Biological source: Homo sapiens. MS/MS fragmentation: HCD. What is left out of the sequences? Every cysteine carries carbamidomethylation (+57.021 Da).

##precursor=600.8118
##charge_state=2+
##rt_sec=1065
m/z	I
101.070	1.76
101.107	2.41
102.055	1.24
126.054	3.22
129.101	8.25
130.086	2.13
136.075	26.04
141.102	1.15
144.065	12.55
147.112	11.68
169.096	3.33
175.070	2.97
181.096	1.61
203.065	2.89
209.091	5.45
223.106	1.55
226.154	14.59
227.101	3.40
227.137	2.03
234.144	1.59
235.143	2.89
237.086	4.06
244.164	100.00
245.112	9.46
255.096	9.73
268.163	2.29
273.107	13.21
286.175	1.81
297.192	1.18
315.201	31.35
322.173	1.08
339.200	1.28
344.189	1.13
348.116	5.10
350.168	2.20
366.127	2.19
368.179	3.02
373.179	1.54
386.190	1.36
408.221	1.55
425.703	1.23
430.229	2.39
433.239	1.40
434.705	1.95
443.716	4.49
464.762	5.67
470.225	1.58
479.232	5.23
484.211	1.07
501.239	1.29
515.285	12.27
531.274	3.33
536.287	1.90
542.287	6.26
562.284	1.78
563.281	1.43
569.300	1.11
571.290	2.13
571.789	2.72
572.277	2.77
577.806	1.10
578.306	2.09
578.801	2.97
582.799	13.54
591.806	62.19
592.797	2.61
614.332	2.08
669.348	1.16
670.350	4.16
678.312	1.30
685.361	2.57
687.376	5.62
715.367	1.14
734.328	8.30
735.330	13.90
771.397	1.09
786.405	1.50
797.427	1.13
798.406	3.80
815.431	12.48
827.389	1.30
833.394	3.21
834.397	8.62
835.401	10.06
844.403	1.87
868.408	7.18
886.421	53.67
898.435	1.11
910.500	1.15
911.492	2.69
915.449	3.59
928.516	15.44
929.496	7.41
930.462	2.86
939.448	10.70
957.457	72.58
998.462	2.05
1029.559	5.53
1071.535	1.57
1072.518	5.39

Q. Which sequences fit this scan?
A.
#1 [Acetyl]-ETLQRTDAPK: high

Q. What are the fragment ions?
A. 147.112 [y1], 244.164 [y2], 315.201 [y3], 430.229 [y4], 531.274 [y5], 687.376 [y6], 344.189 [y6++], 815.431 [y7], 408.221 [y7++], 928.516 [y8], 464.762 [y8++], 1029.559 [y9], 515.285 [y9++], 273.107 [b2], 386.190 [b3], 670.350 [b5], 771.397 [b6], 886.421 [b7], 443.716 [b7++], 957.457 [b8], 479.232 [b8++], 129.101 [y1-H2O], 130.086 [y1-NH3], 226.154 [y2-H2O], 227.137 [y2-NH3], 297.192 [y3-H2O], 797.427 [y7-H2O], 798.406 [y7-NH3], 910.500 [y8-H2O], 911.492 [y8-NH3], 255.096 [b2-H2O], 368.179 [b3-H2O], 868.408 [b7-H2O], 434.705 [b7-H2O++], 939.448 [b8-H2O], 470.225 [b8-H2O++], 144.065 [a1], 245.112 [a2], 591.806 [parent-H2O++], 141.102 [internal-AP-CO], 169.096 [internal-AP], 373.179 [internal-RTD], 501.239 [internal-QRTD], 101.070 [immonium Q], 101.107 [immonium K], 102.055 [immonium E]

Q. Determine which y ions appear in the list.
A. y1, y2, y3, y4, y5, y6, y7, y8 and y9.